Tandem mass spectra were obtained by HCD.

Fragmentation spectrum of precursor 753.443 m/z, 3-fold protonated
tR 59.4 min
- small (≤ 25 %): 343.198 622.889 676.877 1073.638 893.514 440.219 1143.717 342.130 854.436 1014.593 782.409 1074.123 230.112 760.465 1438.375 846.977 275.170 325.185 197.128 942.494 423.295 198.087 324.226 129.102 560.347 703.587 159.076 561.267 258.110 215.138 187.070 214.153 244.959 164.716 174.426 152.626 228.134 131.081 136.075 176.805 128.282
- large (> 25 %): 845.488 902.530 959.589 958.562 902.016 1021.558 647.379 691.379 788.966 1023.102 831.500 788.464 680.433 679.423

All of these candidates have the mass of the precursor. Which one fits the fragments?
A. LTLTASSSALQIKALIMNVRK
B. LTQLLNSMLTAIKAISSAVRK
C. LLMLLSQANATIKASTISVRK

Answer B: LTQLLNSMLTAIKAISSAVRK.

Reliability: very high
Peak annotations: 560.347 y5, 647.379 y6, 760.465 y7, 831.500 y8, 959.589 y9, 1143.717 y11, 622.889 y12^2, 679.423 y13^2, 788.464 y15^2, 845.488 y16^2, 902.016 y17^2, 958.562 y18^2, 215.138 b2, 343.198 b3, 893.514 b17^2, 129.102 y1-H2O, 197.128 b2-H2O, 325.185 b3-H2O, 131.081 SA-CO internal, 159.076 SA internal, 228.134 LN internal, 230.112 TQ internal, 788.966 y15^2 M+1